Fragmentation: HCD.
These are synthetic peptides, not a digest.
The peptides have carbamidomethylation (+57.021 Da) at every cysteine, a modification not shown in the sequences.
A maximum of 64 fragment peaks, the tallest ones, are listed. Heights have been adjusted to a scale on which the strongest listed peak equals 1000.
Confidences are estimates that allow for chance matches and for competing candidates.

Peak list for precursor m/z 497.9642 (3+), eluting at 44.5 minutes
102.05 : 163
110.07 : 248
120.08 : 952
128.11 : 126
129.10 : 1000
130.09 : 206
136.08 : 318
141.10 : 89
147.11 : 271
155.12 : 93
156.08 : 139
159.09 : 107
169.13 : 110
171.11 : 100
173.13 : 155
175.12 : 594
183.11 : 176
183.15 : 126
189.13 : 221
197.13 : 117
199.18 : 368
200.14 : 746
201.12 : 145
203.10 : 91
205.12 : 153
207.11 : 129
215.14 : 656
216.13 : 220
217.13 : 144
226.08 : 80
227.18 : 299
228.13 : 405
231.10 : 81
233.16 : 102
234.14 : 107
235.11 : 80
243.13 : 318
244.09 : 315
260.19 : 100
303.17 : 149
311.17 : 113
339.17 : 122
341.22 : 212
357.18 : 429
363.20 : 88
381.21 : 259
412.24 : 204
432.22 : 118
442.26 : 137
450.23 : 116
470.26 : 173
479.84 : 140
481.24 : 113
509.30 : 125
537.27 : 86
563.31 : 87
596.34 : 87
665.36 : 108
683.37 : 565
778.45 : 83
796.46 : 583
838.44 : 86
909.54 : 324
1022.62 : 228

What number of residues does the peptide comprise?
A total of 13 residues.

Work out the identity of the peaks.
147.11 -> y1+, 234.14 -> y2+, 381.21 -> y3+, 509.30 -> y4+, 596.34 -> y5+, 683.37 -> y6+, 796.46 -> y7+, 909.54 -> y8+, 1022.62 -> y9+, 243.13 -> b2+, 357.18 -> b3+, 470.26 -> b4+, 129.10 -> y1-H2O+, 130.09 -> y1-NH3+, 216.13 -> y2-H2O+, 363.20 -> y3-H2O+, 665.36 -> y6-H2O+, 778.45 -> y7-H2O+, 339.17 -> b3-H2O+, 215.14 -> a2+, 442.26 -> a4+, 173.13 -> int. LS-CO, 183.11 -> int. LS-H2O, 199.18 -> int. IL-CO, 200.14 -> int. NI-CO, 201.12 -> int. LS, 207.11 -> int. FS-CO, 226.08 -> int. EN-H2O, 227.18 -> int. IL, 228.13 -> int. NI, 235.11 -> int. FS, 244.09 -> int. EN, 303.17 -> int. SSK, 341.22 -> int. NIL, 450.23 -> int. SSKF, 102.05 -> E immonium, 120.08 -> F immonium

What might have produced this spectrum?
LENILILSSKFSK
Certainty: almost certain, 99%

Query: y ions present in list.
y1, y2, y3, y4, y5, y6, y7, y8 and y9.